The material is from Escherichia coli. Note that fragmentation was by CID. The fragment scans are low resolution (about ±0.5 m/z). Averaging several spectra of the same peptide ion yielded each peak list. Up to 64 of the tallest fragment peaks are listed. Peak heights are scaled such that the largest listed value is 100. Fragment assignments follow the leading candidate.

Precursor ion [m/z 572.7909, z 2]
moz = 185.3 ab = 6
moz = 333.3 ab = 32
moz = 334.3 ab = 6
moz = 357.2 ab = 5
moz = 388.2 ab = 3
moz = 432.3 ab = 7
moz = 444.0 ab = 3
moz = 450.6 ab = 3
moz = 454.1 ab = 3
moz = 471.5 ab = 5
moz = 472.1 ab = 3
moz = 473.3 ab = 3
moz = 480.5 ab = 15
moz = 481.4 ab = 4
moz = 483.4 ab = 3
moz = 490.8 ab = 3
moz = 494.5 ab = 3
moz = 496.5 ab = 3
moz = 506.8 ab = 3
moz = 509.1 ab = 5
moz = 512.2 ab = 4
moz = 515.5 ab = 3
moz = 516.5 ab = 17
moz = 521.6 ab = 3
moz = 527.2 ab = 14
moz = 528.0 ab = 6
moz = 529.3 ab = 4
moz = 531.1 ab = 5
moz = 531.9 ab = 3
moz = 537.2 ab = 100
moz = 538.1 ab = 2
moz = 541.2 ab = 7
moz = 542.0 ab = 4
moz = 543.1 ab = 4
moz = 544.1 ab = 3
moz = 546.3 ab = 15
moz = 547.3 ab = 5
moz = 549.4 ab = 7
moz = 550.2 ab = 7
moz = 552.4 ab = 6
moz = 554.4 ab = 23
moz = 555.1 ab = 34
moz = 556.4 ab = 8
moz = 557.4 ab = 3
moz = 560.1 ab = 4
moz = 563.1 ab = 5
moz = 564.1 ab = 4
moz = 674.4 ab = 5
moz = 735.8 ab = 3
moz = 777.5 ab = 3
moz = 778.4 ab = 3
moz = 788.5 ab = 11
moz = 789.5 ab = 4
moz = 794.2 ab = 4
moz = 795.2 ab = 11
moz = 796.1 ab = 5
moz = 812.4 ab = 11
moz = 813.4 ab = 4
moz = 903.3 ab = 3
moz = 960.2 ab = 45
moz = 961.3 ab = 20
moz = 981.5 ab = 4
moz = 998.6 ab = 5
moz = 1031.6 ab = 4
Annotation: 333.3 is y2 | 432.3 is y3 | 546.3 is y4 | 674.4 is y5 | 788.5 is y6 | 960.2 is y8 | 1031.6 is y9 | 516.5 is y9 2+ | 185.3 is b2 | 357.2 is b4 | 812.4 is b8 | 998.6 is b9 | 529.3 is y4-NH3 | 795.2 is b8-NH3 | 981.5 is b9-NH3 | 547.3 is y4 isotope | 789.5 is y6 isotope | 796.1 is b8-NH3 isotope | 813.4 is b8 isotope | 961.3 is y8 isotope
Rank 1: LAGDNQNVWK
Confidence: confident, 99%
Modifications: none | Chemical formula: C50H77N15O16 | Matched intensity: 39% | Cleavages seen: 8 of 9